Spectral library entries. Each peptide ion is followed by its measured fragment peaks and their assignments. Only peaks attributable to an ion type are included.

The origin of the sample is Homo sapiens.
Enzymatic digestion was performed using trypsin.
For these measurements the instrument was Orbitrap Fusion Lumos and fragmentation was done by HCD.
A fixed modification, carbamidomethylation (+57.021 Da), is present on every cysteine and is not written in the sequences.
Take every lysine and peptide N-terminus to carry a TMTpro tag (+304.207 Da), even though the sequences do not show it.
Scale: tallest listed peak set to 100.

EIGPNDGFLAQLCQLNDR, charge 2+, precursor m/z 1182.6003
175.119 38 y1+
305.214 18 whole tag
404.189 9 y3+
406.262 15 a1+
434.257 93 b1+
519.346 15 a2+
547.341 53 b2+
604.363 27 b3+
805.361 16 y6+
918.446 14 y7+
930.485 29 b6+
1046.503 12 y8+
1117.543 22 y9+
1134.574 13 b8+
1174.095 15 precursor-NH3++
1230.626 10 y10+
1231.629 12 y10+ isotope
1247.658 10 b9+
1248.664 11 b9+ isotope
1318.695 9 b10+
1319.698 10 b10+ isotope
1434.714 71 y12+
1435.717 100 y12+ isotope
1760.836 12 y15+
1761.837 25 y15+ isotope
1817.856 17 y16+
Confidence: 0.99